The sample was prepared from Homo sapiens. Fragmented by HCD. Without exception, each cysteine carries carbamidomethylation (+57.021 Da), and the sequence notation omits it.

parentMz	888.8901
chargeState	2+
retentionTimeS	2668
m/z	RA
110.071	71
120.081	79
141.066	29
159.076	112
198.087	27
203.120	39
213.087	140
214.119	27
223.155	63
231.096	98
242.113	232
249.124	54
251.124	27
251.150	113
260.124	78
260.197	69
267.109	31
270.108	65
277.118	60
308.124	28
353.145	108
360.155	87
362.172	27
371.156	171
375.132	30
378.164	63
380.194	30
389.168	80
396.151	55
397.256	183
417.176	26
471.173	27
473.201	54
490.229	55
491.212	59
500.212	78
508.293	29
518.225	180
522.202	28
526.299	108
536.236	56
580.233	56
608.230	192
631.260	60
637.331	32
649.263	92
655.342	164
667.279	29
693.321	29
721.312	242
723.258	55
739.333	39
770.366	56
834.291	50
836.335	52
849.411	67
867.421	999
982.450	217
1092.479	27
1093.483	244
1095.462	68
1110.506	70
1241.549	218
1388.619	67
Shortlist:
- TGTEFMQDPDEEHLK [99%]
Elemental formula: C75H113N19O29S; Share of listed intensity explained: 83%; Backbone bonds with an ion: 12 of 14; From protein: PDZ and LIM domain protein 7 (PDLIM7, Q9NR12); Residues: 174-188; Taxon: Homo sapiens; Residues whose order the peaks leave open: T1-G2, L14-K15
Fragment matches:
- y2 +LK, 260.20
- y3 +H, 397.26
- y4 +E, 526.30
- y5 +E, 655.34
- y6 +D, 770.37
- y7 +P, 867.42
- y8 +D, 982.45
- y9 +Q, 1110.51
- y10 +M, 1241.55
- y11 +F, 1388.62
- b2 +TG, 159.08
- b3 +T, 260.12
- b4 +E, 389.17
- b5 +F, 536.24
- b6 +M, 667.28
- y4-H2O, 508.29
- y5-H2O, 637.33
- y7-H2O, 849.41
- y9-NH3, 1093.48
- b2-H2O, 141.07
- b3-H2O, 242.11
- b4-H2O, 371.16
- b5-H2O, 518.23
- b6-H2O, 649.26
- internal DP, 213.09
- internal HL-CO, 223.16
- internal TE, 231.10
- internal EF-CO, 249.12
- internal HL, 251.15
- internal EH, 267.11
- internal EF, 277.12
- internal TEF-H2O, 360.16
- internal MQD, 375.13
- internal TEF, 378.16
- internal EHL, 380.19
- internal EEH, 396.15
- internal PDEE, 471.17
- internal FMQD, 522.20
- internal PDEEH, 608.23
- internal PDEEHL, 721.31
- immonium H, 110.07
- immonium F, 120.08